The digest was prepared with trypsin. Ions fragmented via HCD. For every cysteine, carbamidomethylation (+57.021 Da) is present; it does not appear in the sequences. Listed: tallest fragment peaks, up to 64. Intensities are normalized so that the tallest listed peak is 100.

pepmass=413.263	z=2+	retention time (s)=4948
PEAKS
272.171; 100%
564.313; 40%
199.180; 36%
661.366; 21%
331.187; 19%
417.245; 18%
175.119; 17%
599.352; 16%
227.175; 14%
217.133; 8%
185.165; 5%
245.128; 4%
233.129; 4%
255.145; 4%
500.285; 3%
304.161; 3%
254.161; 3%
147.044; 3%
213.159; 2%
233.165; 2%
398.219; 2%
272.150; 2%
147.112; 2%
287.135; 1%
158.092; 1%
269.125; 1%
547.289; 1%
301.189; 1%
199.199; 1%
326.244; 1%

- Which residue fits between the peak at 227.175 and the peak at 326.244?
  Here the gap is 99.069, a match for valine (V) with its residue mass of 99.068.

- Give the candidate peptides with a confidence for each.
  LIVIDPR (prob. 0.98)

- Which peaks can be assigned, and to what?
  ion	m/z
y2	272.171
a2	199.180
y1	175.119
y5	599.352
b2	227.175
int(IV-CO)	185.165
y2-NH3	255.145
y4	500.285
y2-H2O	254.161
int(IV)	213.159
y1-NH3	158.092
b3	326.244